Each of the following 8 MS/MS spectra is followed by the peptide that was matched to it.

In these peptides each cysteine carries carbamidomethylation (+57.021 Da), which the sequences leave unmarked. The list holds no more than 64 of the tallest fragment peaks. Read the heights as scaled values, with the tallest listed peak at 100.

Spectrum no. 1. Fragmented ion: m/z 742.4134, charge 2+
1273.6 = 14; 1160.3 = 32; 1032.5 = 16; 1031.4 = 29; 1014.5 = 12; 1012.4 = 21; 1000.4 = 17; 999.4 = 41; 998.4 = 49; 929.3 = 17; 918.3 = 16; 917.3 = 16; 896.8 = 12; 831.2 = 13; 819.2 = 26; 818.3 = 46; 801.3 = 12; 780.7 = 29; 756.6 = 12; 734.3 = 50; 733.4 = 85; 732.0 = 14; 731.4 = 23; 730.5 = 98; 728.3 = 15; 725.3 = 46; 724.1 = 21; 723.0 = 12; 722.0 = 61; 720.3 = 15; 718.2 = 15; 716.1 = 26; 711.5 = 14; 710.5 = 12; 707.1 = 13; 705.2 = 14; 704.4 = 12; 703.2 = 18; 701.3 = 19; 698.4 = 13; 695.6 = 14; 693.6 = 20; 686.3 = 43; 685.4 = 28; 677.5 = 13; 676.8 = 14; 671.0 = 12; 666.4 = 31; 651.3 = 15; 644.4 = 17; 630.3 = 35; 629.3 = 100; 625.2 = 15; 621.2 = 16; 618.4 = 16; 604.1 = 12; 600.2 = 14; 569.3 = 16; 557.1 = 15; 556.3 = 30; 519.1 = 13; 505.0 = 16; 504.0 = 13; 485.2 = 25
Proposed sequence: LPIENVDFAPAAVK
Probability correct: 0.99
Not ruled out: none
Formula: C69H110N16O20; Error: +2.7 ppm; Residues whose order the peaks leave open: L1-P2, P10-K14
Annotation: 485.2: y5, 556.3: y6, 703.2: y7, 818.3: y8, 917.3: y9, 1031.4: y10, 1160.3: y11, 1273.6: y12, 666.4: b6, 801.3: y8-NH3, 686.3: y13 2+ or y7-NH3, 733.4: p-H2O 2+, 819.2: y8 isotope, 1032.5: y10 isotope

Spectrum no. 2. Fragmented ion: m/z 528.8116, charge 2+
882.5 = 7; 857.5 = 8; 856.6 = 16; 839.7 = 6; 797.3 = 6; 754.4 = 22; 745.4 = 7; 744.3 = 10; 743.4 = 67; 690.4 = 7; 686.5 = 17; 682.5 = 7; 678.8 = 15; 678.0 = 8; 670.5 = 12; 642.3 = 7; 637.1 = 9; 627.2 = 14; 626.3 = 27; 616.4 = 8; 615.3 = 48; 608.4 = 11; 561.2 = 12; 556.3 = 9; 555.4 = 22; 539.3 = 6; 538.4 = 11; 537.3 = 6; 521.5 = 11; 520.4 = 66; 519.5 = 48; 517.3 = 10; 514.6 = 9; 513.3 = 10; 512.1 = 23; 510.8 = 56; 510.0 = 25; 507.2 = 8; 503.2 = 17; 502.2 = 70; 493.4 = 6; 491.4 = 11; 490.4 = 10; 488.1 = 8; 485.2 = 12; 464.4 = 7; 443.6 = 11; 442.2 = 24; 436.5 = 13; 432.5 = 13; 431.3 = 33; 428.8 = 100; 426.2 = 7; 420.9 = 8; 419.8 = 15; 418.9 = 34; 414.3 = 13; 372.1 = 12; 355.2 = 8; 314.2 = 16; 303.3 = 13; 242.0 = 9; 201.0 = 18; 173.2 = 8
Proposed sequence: SLIQLAQQR
Probability correct: 0.99
Not ruled out: none
Formula: C45H81N15O14; Error: -0.1 ppm; Residues whose order the peaks leave open: S1-L2
Annotation: 303.3: y2, 431.3: y3, 502.2: y4, 615.3: y5, 743.4: y6, 856.6: y7, 428.8: y7 2+, 201.0: b2, 314.2: b3, 442.2: b4, 555.4: b5, 626.3: b6, 754.4: b7, 882.5: b8, 537.3: b5-H2O, 538.4: b5-NH3, 608.4: b6-H2O, 173.2: a2, 485.2: y4-NH3 or y8 2+, 519.5: p-H2O 2+, 432.5: y3 isotope, 503.2: y4 isotope, 556.3: b5 isotope, 616.4: y5 isotope, 627.2: b6 isotope, 744.3: y6 isotope, 857.5: y7 isotope

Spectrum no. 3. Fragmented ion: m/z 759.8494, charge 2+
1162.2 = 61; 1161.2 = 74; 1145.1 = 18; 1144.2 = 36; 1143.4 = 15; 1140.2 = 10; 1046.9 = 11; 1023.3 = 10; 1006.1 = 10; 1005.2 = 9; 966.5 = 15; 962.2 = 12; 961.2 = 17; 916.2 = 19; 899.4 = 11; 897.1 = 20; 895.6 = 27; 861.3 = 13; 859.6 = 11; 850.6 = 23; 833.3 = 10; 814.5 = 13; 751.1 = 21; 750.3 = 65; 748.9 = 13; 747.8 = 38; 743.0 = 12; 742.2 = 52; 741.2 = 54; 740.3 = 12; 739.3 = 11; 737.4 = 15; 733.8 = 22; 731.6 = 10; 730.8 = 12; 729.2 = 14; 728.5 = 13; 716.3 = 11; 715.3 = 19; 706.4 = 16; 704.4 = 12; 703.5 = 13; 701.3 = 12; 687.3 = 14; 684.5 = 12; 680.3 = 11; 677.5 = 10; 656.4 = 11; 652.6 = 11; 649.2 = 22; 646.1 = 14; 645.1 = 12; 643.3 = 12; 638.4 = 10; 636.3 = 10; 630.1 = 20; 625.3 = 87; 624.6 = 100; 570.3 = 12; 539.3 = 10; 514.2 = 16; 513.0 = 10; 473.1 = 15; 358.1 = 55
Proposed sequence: DVDDIM[Oxidation]NWGVPNK
Probability correct: 0.90
Not ruled out: none
Formula: C65H99N17O23S; Error: +1.4 ppm; Residues whose order the peaks leave open: D1-I5, M6-W8, G9-V10, P11-K13
Annotation: 358.1: y3, 514.2: y5, 961.2: y8, 1005.2: b8, 1161.2: b10, 1143.4: b10-H2O, 962.2: y8 isotope, 1162.2: b10 isotope

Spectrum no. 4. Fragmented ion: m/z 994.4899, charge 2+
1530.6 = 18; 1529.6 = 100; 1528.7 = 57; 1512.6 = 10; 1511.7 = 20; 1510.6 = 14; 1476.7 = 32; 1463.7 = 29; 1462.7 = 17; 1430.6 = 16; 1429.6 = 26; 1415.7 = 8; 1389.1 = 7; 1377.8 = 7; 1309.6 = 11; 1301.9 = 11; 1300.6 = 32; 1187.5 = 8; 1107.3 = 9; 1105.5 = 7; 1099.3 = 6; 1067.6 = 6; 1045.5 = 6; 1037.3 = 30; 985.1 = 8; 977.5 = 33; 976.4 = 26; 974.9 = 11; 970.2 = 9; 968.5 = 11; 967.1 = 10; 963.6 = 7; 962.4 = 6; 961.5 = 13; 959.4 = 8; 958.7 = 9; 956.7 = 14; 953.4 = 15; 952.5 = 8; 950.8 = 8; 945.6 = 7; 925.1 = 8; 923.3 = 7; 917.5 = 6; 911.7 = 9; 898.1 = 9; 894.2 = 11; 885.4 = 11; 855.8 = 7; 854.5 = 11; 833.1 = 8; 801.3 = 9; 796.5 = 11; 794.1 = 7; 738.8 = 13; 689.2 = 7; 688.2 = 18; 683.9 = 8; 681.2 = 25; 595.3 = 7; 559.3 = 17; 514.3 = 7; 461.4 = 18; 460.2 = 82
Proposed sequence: ALLDISNDTEDIEVPSEK
Probability correct: 0.90
Not ruled out: none
Formula: C84H138N20O35; Error: +1.0 ppm; Residues whose order the peaks leave open: L2-I5, S6-T9, E10-D11, P15-K18
Annotation: 460.2: y4, 559.3: y5, 801.3: y7, 1045.5: y9, 1462.7: y13, 959.4: y17 2+, 1187.5: b11, 1300.6: b12, 1429.6: b13, 1528.7: b14, 514.3: y9-H2O 2+, 595.3: b6-H2O, 1510.6: b14-H2O, 1511.7: b14-NH3, 688.2: y6 or y12 2+, 461.4: y4 isotope, 1430.6: b13 isotope, 1512.6: b14-NH3 isotope

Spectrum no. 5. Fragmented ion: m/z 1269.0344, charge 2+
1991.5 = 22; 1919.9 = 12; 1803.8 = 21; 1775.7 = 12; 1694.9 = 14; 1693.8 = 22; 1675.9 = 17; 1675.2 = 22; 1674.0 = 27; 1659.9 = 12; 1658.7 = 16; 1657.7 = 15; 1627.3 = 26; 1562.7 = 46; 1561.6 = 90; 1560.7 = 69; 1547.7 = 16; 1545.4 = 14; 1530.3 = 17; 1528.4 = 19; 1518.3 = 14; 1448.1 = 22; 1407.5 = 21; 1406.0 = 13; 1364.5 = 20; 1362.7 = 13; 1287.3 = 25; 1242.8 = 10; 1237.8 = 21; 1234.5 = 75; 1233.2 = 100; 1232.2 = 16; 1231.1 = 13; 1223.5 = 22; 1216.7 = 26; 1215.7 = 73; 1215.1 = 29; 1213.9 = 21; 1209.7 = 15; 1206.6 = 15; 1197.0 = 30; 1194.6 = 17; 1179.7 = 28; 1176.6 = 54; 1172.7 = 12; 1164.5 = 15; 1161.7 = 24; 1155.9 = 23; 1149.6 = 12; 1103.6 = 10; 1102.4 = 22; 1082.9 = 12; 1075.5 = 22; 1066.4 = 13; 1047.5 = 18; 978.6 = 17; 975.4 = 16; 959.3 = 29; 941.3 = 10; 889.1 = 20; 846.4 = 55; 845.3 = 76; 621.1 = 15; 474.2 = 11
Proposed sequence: GTESDASSELPTEMQEPQEDSNR
Probability correct: 0.90
Not ruled out: none
Formula: C99H157N29O47S; Error: +1.4 ppm; Residues whose order the peaks leave open: G1-L10, P11-T12, Q15-E16, P17-R23
Annotation: 845.3: y7, 1102.4: y9, 1233.2: y10, 1362.7: y11, 1560.7: y13, 474.2: y4-NH3, 959.3: b10-H2O, 1103.6: y9 isotope

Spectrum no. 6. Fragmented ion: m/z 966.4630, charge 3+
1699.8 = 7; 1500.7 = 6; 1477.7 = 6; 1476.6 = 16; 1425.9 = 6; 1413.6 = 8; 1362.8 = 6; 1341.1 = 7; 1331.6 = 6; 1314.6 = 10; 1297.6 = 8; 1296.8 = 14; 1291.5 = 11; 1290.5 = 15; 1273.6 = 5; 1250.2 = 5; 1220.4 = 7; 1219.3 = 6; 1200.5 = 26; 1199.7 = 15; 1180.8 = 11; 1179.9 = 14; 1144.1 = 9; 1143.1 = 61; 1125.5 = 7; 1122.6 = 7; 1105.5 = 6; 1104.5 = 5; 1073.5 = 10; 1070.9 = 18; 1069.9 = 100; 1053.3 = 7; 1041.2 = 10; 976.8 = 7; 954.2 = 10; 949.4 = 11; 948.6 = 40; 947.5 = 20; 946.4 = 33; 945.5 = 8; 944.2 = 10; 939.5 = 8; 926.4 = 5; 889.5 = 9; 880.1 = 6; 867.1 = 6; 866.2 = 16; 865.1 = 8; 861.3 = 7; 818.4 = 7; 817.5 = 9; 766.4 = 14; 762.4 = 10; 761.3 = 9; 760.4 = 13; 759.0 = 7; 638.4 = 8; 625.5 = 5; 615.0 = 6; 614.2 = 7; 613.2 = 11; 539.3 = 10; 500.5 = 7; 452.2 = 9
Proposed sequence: AAEEVIFGEPEVTTGASSDLQQVSSM[Oxidation]AK
Probability correct: 0.90
Not ruled out: none
Formula: C122H197N31O48S; Error: +0.8 ppm; Residues whose order the peaks leave open: A2-V5, P10-A16, D19-Q21, S25-K28
Annotation: 452.2: y4, 539.3: y5, 638.4: y6, 766.4: y7, 1122.6: y10, 1296.8: y12, 976.8: y19 2+, 1041.2: y20 2+, 1069.9: y21 2+, 1143.1: y22 2+, 1199.7: y23 2+, 1413.6: y27 2+, 613.2: b6, 760.4: b7, 817.5: b8, 1179.9: b23 2+, 1104.5: y10-H2O, 1105.5: y10-NH3, 1331.6: b26-H2O 2+, 946.4: b9 or b19 2+, 1297.6: y12 isotope

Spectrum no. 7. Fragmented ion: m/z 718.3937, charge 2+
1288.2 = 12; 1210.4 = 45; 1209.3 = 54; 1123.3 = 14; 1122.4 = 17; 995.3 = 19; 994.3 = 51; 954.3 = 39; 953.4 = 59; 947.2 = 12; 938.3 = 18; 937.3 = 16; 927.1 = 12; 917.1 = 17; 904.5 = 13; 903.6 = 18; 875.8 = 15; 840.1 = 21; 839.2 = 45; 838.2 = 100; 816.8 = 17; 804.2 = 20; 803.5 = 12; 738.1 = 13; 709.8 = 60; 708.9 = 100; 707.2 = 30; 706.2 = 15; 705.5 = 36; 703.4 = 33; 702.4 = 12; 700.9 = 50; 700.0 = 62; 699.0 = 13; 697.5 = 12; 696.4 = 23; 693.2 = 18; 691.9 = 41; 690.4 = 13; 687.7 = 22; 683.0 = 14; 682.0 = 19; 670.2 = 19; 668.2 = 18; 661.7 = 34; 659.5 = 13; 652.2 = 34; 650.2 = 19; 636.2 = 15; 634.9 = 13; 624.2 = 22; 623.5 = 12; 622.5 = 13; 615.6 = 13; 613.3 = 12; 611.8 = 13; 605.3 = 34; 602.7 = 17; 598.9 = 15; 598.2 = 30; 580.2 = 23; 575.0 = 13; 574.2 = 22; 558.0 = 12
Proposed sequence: ILSGAGVTLYEGAGK
Probability correct: 0.99
Not ruled out: none
Formula: C64H106N16O21; Error: +0.7 ppm; Residues whose order the peaks leave open: G4-A5, T8-L9, Y10-K15
Annotation: 624.2: y6, 838.2: y8, 937.3: y9, 994.3: y10, 1122.4: y12, 1209.3: y13, 605.3: y13 2+, 661.7: y14 2+, 598.2: b7, 580.2: b7-H2O, 708.9: p-H2O 2+, 839.2: y8 isotope, 995.3: y10 isotope, 1123.3: y12 isotope, 1210.4: y13 isotope

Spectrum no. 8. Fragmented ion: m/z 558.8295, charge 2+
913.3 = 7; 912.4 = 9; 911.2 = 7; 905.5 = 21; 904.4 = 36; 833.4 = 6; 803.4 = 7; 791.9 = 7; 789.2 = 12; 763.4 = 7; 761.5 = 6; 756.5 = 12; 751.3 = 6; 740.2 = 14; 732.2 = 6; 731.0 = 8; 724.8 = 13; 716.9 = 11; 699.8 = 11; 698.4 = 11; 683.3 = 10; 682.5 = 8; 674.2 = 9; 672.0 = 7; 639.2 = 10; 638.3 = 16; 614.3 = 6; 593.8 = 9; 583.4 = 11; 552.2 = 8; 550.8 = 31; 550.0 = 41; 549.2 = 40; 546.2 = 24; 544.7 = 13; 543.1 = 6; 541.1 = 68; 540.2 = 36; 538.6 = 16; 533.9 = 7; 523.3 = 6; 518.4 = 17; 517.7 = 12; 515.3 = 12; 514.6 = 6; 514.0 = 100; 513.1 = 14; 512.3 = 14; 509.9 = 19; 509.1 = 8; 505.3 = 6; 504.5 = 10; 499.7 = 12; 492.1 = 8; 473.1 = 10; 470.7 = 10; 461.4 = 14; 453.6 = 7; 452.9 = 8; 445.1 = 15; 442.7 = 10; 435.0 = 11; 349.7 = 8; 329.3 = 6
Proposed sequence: LVTSLLEDVK
Probability correct: 0.90
Not ruled out: none
Formula: C50H89N11O17; Error: +0.6 ppm; Residues whose order the peaks leave open: L1-V2, S4-E7, D8-K10
Annotation: 803.4: y7, 904.4: y8, 452.9: y8 2+, 756.5: b7, 473.1: y4-NH3, 550.0: p-H2O 2+, 905.5: y8 isotope

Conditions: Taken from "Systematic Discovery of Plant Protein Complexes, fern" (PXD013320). The sample under study is from Ceratopteris richardii. Protease for the digest: trypsin. Measured on Orbitrap Fusion. The fragment scans are low resolution (about ±0.5 m/z).